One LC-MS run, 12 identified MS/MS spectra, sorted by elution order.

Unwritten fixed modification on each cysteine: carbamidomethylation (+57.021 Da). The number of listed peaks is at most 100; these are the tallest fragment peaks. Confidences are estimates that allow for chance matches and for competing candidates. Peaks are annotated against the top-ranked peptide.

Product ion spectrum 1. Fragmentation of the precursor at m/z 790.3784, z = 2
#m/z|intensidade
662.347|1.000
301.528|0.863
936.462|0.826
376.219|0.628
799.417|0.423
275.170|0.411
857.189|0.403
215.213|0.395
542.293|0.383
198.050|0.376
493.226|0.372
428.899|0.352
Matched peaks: 275.170 -> y3, 376.219 -> y4, 662.347 -> y8, 799.417 -> y9, 936.462 -> y10
Best candidate: LSAAADDHHGASATGAK
Certainty: high

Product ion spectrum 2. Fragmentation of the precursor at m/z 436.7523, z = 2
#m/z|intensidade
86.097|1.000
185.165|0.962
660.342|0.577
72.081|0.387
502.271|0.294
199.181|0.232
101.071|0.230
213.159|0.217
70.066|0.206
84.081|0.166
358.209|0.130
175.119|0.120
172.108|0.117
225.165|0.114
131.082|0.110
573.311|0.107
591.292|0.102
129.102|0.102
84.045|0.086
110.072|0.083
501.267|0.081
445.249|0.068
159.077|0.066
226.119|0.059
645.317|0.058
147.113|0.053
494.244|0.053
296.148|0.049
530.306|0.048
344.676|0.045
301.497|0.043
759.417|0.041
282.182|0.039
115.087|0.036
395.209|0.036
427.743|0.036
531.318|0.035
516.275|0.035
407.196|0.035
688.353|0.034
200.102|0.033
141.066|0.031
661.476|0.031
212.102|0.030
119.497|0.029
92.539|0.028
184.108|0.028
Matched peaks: 175.119 -> y1, 445.249 -> y5, 502.271 -> y6, 573.311 -> y7, 660.342 -> y8, 759.417 -> y9, 213.159 -> b2, 282.182 -> b3-H2O, 185.165 -> a2, 427.743 -> p-H2O²⁺, 131.082 -> int(SA-CO), 141.066 -> int(SA-H2O), 159.077 -> int(SA), 72.081 -> Imm-V, 86.097 -> Imm-L/I
Best candidate: LVSAGGGGVR
Certainty: very high

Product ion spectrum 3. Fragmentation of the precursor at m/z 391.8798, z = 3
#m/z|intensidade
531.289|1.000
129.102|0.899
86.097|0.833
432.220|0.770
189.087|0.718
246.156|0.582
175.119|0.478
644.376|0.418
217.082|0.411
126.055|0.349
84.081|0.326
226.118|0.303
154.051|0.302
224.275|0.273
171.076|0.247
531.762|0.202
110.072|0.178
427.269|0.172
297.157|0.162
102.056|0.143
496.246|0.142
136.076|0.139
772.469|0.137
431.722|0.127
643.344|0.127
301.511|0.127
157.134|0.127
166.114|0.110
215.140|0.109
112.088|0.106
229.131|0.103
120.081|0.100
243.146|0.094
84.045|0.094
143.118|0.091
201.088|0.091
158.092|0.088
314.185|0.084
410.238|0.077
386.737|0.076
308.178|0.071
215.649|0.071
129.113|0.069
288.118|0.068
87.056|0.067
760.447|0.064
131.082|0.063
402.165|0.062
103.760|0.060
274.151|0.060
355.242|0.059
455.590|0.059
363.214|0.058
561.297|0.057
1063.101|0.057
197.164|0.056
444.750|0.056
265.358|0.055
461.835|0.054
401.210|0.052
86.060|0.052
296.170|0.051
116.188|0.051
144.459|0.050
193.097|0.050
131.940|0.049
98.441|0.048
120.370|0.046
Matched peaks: 175.119 -> y1, 246.156 -> y2, 432.220 -> y4, 531.289 -> y5, 644.376 -> y6, 772.469 -> y7, 386.737 -> y7²⁺, 217.082 -> b2, 288.118 -> b3, 402.165 -> b4, 643.344 -> b6, 158.092 -> y1-NH3, 229.131 -> y2-NH3, 189.087 -> a2, 201.088 -> int(EA), 243.146 -> int(NK), 314.185 -> int(ANK), 427.269 -> int(ANKI), 84.045 -> Imm-E-H2O, 84.081 -> Imm-K-NH3, 86.097 -> Imm-L/I, 87.056 -> Imm-N, 102.056 -> Imm-E, 112.088 -> Imm-R-NH3, 129.113 -> Imm-R
Best candidate: SEANKIVGEAR
Certainty: very high

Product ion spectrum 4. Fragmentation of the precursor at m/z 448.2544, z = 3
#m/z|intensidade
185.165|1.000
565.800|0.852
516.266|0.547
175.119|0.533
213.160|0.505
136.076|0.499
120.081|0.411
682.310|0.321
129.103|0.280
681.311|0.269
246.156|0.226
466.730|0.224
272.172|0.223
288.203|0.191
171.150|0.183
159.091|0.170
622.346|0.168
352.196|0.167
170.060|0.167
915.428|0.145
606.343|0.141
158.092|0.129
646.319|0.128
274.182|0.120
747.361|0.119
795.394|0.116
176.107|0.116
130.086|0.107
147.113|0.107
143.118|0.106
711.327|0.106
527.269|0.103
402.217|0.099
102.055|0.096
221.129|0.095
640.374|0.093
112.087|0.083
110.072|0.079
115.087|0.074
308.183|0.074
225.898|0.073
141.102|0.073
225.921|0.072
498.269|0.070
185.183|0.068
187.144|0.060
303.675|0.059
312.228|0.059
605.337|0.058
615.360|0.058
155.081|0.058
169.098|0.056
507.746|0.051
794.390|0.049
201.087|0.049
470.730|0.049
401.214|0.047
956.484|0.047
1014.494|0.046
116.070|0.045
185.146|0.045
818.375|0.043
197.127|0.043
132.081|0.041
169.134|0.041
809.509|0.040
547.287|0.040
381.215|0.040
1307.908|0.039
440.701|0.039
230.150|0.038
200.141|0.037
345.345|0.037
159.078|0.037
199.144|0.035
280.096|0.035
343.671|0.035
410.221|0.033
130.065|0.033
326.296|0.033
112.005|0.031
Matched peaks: 175.119 -> y1, 547.287 -> y5, 352.196 -> y6²⁺, 466.730 -> y9²⁺, 516.266 -> y10²⁺, 565.800 -> y11²⁺, 622.346 -> y12²⁺, 213.160 -> b2, 312.228 -> b3, 158.092 -> y1-NH3, 915.428 -> y9-NH3, 1014.494 -> y10-NH3, 185.165 -> a2, 171.150 -> int(VV-CO), 199.144 -> int(VV), 201.087 -> int(AE), 102.055 -> Imm-E, 112.087 -> Imm-R-NH3
Best candidate: VLVVGGDRATAER
Certainty: very high

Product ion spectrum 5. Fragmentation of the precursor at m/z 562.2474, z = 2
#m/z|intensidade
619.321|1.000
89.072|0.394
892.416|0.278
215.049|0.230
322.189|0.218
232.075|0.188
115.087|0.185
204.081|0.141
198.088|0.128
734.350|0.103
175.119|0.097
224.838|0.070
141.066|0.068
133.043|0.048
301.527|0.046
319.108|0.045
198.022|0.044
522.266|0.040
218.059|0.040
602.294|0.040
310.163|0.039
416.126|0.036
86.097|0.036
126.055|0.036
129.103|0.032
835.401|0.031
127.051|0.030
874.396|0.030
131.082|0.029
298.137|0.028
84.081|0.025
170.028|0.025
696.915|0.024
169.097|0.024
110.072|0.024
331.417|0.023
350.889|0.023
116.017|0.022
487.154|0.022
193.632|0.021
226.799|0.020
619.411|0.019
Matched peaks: 175.119 -> y1, 322.189 -> y2, 522.266 -> y4, 619.321 -> y5, 310.163 -> y5²⁺, 734.350 -> y6, 835.401 -> y7, 892.416 -> y8, 232.075 -> b2, 602.294 -> y5-NH3, 874.396 -> y8-H2O, 487.154 -> b5-H2O, 204.081 -> a2, 169.097 -> int(PA), 218.059 -> int(CG), 319.108 -> int(CGT), 133.043 -> Imm-C(cam)
Best candidate: ACGTDPAEFR
Certainty: very high

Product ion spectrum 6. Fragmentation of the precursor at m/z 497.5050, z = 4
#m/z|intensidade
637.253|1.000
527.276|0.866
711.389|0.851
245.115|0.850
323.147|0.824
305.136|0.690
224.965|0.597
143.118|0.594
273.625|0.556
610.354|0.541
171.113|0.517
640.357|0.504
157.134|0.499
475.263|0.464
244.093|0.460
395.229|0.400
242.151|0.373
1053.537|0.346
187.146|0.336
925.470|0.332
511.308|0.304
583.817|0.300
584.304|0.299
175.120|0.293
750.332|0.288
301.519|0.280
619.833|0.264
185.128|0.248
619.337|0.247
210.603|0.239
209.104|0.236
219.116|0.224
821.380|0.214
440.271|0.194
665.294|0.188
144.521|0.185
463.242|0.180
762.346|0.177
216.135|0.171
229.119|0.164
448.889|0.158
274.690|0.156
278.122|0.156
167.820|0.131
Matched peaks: 440.271 -> y3, 511.308 -> y4, 640.357 -> y5, 711.389 -> y6, 925.470 -> y8, 463.242 -> y8²⁺, 1053.537 -> y10, 527.276 -> y10²⁺, 583.817 -> y11²⁺, 619.337 -> y12²⁺, 209.104 -> b2, 323.147 -> b3, 210.603 -> b4²⁺, 637.253 -> b6, 750.332 -> b7, 821.380 -> b8, 305.136 -> b3-H2O, 143.118 -> int(GI-CO), 157.134 -> int(IA-CO), 171.113 -> int(GI), 185.128 -> int(IA), 242.151 -> int(GIA), 244.093 -> int(GAD), 619.833 -> y12²⁺ isotope
Best candidate: HANPCGIAIGADVAEAHRK
Certainty: very high

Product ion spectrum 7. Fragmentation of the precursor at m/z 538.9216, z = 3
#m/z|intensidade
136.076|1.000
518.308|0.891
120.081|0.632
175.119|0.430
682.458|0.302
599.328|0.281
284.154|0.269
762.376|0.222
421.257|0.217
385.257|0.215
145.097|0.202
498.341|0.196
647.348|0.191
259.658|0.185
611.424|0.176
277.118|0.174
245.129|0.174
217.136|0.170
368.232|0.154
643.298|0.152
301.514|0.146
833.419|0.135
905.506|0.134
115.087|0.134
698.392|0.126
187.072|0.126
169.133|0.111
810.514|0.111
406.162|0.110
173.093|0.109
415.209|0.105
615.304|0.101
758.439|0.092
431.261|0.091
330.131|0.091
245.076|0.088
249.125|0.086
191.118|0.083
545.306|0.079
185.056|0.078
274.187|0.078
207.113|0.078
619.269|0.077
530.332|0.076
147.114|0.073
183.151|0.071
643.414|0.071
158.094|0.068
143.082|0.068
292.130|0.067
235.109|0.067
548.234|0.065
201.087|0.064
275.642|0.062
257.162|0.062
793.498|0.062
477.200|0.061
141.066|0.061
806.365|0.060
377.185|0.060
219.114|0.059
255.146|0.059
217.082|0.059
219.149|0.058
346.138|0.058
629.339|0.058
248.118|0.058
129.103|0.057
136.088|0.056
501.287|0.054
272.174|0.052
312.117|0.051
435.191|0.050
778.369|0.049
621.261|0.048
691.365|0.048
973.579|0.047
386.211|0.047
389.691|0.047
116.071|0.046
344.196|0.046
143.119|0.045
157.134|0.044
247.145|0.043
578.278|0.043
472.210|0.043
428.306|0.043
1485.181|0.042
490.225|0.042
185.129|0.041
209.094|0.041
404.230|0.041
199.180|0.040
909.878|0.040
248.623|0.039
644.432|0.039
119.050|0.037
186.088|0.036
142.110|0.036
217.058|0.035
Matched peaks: 175.119 -> y1, 274.187 -> y2, 421.257 -> y3, 518.308 -> y4, 259.658 -> y4²⁺, 647.348 -> y5, 762.376 -> y6, 833.419 -> y7, 143.082 -> b2, 548.234 -> b5, 619.269 -> b6, 158.094 -> y1-NH3, 257.162 -> y2-NH3, 404.230 -> y3-NH3, 501.287 -> y4-NH3, 629.339 -> y5-H2O, 490.225 -> y8-NH3²⁺, 115.087 -> a2, 173.093 -> int(EA-CO), 187.072 -> int(AD), 191.118 -> int(AF-CO), 201.087 -> int(EA), 207.113 -> int(AY-CO), 217.082 -> int(DE-CO), 219.114 -> int(AF), 219.149 -> int(FV-CO), 235.109 -> int(AY), 245.076 -> int(DE), 245.129 -> int(PF), 247.145 -> int(FV), 249.125 -> int(FE-CO), 277.118 -> int(FE), 312.117 -> int(EEA-H2O), 330.131 -> int(EEA), 344.196 -> int(PFV), 406.162 -> int(FEE), 477.200 -> int(AFEE), 120.081 -> Imm-F, 136.076 -> Imm-Y
Best candidate: AAFEEAYADEPFVR
Certainty: very high

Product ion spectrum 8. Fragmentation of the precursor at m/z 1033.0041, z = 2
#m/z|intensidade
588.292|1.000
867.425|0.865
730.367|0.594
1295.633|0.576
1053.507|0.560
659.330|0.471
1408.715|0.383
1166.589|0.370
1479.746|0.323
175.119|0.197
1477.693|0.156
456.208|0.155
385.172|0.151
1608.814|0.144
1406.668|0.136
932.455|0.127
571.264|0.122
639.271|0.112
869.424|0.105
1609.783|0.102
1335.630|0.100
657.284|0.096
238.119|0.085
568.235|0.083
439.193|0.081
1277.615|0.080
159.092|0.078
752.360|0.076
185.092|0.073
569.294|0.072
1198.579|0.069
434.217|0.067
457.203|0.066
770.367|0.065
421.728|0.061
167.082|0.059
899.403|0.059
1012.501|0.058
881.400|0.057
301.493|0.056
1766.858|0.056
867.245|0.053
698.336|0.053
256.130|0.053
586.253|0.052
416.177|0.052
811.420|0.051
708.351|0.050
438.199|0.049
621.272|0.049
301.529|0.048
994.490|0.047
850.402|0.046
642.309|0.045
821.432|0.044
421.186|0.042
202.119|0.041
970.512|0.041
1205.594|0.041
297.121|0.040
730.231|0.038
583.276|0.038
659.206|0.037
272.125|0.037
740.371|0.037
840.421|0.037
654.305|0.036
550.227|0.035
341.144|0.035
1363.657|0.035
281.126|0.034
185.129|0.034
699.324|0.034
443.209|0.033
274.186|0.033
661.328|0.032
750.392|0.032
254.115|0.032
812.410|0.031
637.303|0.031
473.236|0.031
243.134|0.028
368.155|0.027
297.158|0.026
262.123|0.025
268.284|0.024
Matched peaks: 175.119 -> y1, 274.186 -> y2, 434.217 -> y3, 588.292 -> y5, 659.330 -> y6, 730.367 -> y7, 867.425 -> y8, 1053.507 -> y9, 1166.589 -> y10, 1295.633 -> y11, 1408.715 -> y12, 1479.746 -> y13, 740.371 -> y13²⁺, 1608.814 -> y14, 840.421 -> y15²⁺, 1766.858 -> y16, 932.455 -> y17²⁺, 457.203 -> b6, 586.253 -> b7, 657.284 -> b8, 770.367 -> b9, 899.403 -> b10, 1012.501 -> b11, 1198.579 -> b12, 1335.630 -> b13, 1406.668 -> b14, 1477.693 -> b15, 571.264 -> y5-NH3, 642.309 -> y6-NH3, 850.402 -> y8-NH3, 1277.615 -> y11-H2O, 281.126 -> b4-H2O, 368.155 -> b5-H2O, 439.193 -> b6-H2O, 568.235 -> b7-H2O, 639.271 -> b8-H2O, 752.360 -> b9-H2O, 881.400 -> b10-H2O, 994.490 -> b11-H2O, 167.082 -> int(SP-H2O), 185.092 -> int(SP), 185.129 -> int(AI), 238.119 -> int(PSA-H2O), 243.134 -> int(IE), 254.115 -> int(SPS-H2O), 256.130 -> int(PSA), 272.125 -> int(SPS), 297.158 -> int(AAPG), 385.172 -> int(PSAE), 456.208 -> int(PSAEA), 569.294 -> int(PSAEAI), 159.092 -> Imm-W
Best candidate: GGSPSAEAIELWHAAPGCVR
Certainty: very high

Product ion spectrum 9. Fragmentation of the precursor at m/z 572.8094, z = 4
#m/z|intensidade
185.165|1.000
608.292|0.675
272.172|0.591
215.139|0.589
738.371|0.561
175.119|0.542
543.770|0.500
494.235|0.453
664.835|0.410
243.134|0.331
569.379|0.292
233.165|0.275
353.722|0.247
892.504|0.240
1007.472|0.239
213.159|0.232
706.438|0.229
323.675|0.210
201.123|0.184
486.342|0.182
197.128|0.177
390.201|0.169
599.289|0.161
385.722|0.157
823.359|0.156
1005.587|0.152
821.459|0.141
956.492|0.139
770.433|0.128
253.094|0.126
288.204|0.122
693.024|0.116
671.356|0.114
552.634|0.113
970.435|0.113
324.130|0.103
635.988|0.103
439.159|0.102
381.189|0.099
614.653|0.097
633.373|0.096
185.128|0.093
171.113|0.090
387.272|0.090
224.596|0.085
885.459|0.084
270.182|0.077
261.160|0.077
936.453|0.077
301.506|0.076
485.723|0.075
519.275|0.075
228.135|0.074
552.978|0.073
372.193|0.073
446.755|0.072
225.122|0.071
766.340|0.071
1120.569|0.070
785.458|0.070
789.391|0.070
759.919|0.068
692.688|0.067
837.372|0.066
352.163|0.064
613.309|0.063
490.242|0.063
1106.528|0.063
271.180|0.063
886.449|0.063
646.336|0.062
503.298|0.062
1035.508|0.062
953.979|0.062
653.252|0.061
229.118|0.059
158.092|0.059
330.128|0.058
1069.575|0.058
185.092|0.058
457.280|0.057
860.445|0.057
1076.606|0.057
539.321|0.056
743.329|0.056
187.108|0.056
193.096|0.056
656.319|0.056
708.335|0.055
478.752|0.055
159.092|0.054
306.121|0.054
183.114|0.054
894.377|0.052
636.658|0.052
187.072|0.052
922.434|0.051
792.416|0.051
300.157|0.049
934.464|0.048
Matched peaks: 175.119 -> y1, 288.204 -> y2, 387.272 -> y3, 486.342 -> y4, 633.373 -> y5, 770.433 -> y6, 385.722 -> y6²⁺, 885.459 -> y7, 956.492 -> y8, 478.752 -> y8²⁺, 1069.575 -> y9, 860.445 -> y15²⁺, 635.988 -> y17³⁺, 692.688 -> y19³⁺, 213.159 -> b2, 270.182 -> b3, 1035.508 -> b10, 158.092 -> y1-NH3, 271.180 -> y2-NH3, 569.379 -> y5-CH4SO, 706.438 -> y6-CH4SO, 353.722 -> y6-CH4SO²⁺, 821.459 -> y7-CH4SO, 892.504 -> y8-CH4SO, 446.755 -> y8-CH4SO²⁺, 1005.587 -> y9-CH4SO, 185.165 -> a2, 228.135 -> int(GIG), 300.157 -> int(IGE), 306.121 -> int(GEH-H2O), 324.130 -> int(GEH), 330.128 -> int(DVD), 352.163 -> int(HDV), 439.159 -> int(GEHD), 693.024 -> y19³⁺ isotope
Best candidate: IVGIGEHDVDLALADHM(ox)VVLR
Certainty: very high

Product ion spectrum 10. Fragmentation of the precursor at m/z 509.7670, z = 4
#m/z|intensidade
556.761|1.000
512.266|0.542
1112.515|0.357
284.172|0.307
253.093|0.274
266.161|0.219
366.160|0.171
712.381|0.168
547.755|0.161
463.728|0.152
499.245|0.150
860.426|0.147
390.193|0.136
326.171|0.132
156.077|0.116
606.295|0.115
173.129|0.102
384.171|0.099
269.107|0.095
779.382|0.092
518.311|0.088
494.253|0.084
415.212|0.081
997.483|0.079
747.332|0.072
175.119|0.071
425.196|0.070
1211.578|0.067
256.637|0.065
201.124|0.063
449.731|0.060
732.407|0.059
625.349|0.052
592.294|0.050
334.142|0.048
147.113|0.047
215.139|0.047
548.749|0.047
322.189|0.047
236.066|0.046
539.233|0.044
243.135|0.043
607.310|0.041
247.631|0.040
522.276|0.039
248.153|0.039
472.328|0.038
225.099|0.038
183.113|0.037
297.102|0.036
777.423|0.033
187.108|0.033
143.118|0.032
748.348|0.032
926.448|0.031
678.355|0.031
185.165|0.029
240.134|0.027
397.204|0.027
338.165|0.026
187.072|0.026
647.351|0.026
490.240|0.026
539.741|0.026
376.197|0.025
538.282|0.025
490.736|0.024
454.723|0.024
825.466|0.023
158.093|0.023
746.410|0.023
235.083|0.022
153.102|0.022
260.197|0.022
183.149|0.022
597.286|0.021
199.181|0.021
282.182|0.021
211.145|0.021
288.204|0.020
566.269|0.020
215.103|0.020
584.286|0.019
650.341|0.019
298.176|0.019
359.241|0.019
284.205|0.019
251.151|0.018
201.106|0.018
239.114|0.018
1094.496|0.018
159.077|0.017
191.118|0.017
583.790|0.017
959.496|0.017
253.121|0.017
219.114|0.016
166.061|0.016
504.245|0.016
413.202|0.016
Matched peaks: 147.113 -> y1, 284.172 -> y2, 415.212 -> y3, 512.266 -> y4, 256.637 -> y4²⁺, 625.349 -> y5, 712.381 -> y6, 825.466 -> y7, 253.093 -> b2, 522.276 -> b4, 650.341 -> b5, 779.382 -> b6, 390.193 -> b6²⁺, 926.448 -> b7, 463.728 -> b7²⁺, 997.483 -> b8, 499.245 -> b8²⁺, 1112.515 -> b9, 556.761 -> b9²⁺, 1211.578 -> b10, 606.295 -> b10²⁺, 266.161 -> y2-H2O, 397.204 -> y3-H2O, 494.253 -> y4-H2O, 235.083 -> b2-H2O, 454.723 -> b7-H2O²⁺, 490.240 -> b8-H2O²⁺, 490.736 -> b8-NH3²⁺, 1094.496 -> b9-H2O, 547.755 -> b9-H2O²⁺, 597.286 -> b10-H2O²⁺, 225.099 -> a2, 159.077 -> int(AD-CO), 173.129 -> int(LS-CO), 183.113 -> int(LS-H2O), 183.149 -> int(LP-CO), 187.072 -> int(AD), 187.108 -> int(DV-CO), 191.118 -> int(FA-CO), 201.124 -> int(LS), 211.145 -> int(LP), 215.103 -> int(DV), 219.114 -> int(FA), 251.151 -> int(HL), 269.107 -> int(MH), 298.176 -> int(SLP), 334.142 -> int(FAD), 366.160 -> int(PMH)
Best candidate: DHLRQEFADVLSLPMHK
Certainty: very high

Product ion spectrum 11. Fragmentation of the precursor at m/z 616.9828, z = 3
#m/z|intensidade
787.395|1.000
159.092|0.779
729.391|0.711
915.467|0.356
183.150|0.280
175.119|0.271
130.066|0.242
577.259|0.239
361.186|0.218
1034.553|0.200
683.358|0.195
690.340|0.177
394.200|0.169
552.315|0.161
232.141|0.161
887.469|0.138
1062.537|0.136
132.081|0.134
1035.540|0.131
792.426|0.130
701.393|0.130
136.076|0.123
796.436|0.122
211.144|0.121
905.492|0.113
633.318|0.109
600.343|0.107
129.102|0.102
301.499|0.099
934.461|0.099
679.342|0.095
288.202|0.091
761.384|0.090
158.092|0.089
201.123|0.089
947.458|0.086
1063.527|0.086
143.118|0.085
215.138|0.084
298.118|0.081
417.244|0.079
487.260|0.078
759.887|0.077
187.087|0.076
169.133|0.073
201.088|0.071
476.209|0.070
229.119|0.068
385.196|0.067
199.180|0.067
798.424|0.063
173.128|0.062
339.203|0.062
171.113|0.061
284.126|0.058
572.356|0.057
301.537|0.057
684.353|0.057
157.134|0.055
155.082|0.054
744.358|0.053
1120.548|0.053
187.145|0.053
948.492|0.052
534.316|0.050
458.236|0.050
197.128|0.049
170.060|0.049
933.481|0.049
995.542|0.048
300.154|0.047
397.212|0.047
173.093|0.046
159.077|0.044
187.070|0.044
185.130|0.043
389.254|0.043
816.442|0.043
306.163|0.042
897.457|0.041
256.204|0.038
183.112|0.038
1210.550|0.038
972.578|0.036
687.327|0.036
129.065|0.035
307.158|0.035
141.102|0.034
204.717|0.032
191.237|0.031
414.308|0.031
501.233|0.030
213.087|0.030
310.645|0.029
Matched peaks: 175.119 -> y1, 232.141 -> y2, 361.186 -> y3, 476.209 -> y4, 577.259 -> y5, 690.340 -> y6, 787.395 -> y7, 394.200 -> y7²⁺, 934.461 -> y8, 1120.548 -> y9, 158.092 -> b3²⁺, 487.260 -> b5, 600.343 -> b6, 729.391 -> b7, 915.467 -> b8, 458.236 -> b8²⁺, 1062.537 -> b9, 385.196 -> y7-H2O²⁺, 897.457 -> b8-H2O, 701.393 -> a7, 887.469 -> a8, 129.065 -> int(GA), 155.082 -> int(AT-H2O), 159.077 -> int(TG), 173.093 -> int(AT), 183.150 -> int(PL-CO), 187.070 -> int(EG), 187.145 -> int(TL-CO), 197.128 -> int(TL-H2O), 211.144 -> int(PL), 215.138 -> int(TL), 159.092 -> Imm-W
Best candidate: RTGATLEWFPLTDEGR
Certainty: very high

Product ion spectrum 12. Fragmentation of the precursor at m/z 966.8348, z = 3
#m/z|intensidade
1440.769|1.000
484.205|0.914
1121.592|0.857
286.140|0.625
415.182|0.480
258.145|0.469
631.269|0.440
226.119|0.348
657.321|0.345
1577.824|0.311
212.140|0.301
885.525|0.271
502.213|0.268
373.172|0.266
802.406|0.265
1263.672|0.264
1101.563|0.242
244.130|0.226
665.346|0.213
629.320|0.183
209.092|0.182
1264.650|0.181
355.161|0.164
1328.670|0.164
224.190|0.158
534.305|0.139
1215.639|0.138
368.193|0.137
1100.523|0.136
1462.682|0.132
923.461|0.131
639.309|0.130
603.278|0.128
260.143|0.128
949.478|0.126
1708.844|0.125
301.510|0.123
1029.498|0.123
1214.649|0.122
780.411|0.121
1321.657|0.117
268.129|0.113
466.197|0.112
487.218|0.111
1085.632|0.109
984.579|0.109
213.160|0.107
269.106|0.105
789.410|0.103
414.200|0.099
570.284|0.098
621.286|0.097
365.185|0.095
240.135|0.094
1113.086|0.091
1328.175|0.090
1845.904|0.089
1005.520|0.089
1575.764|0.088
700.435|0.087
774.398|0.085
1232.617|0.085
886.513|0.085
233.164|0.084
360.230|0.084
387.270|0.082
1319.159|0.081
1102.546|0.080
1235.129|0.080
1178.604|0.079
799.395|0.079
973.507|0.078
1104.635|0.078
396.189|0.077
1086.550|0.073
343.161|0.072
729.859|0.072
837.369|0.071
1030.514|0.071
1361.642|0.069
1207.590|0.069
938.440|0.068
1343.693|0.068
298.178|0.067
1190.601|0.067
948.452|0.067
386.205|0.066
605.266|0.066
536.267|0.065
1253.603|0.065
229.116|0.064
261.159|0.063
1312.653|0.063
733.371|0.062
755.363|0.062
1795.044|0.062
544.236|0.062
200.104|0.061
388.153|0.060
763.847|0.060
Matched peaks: 387.270 -> y3, 700.435 -> y6, 885.525 -> y8, 984.579 -> y9, 1085.632 -> y10, 1343.693 -> y12, 1440.769 -> y13, 1577.824 -> y14, 789.410 -> y14²⁺, 1708.844 -> y15, 1845.904 -> y16, 923.461 -> y16²⁺, 1121.592 -> y20²⁺, 1235.129 -> y23²⁺, 1263.672 -> y24²⁺, 1328.175 -> y25²⁺, 244.130 -> b2, 373.172 -> b3, 487.218 -> b5, 544.236 -> b6, 657.321 -> b7, 1190.601 -> b12, 1321.657 -> b13, 729.859 -> b14²⁺, 534.305 -> y10-H2O²⁺, 780.411 -> y14-H2O²⁺, 1113.086 -> y20-NH3²⁺, 1319.159 -> y25-H2O²⁺, 226.119 -> b2-H2O, 355.161 -> b3-H2O, 639.309 -> b7-H2O, 629.320 -> a7, 240.135 -> int(TVG-H2O), 258.145 -> int(TVG), 298.178 -> int(IPS), 386.205 -> int(TVGQ), 665.346 -> int(PSLVHM), 1328.670 -> y25²⁺ isotope
Best candidate: DKEGGGIPSLVHMHPEETVGQAIEVLR
Certainty: very high

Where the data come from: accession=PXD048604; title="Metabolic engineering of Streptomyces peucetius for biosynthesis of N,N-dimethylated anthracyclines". The sample was prepared from Streptomyces peucetius subsp. caesius. Protease for the digest: trypsin. The measurements used Q Exactive HF as the mass spectrometer and HCD for fragmentation.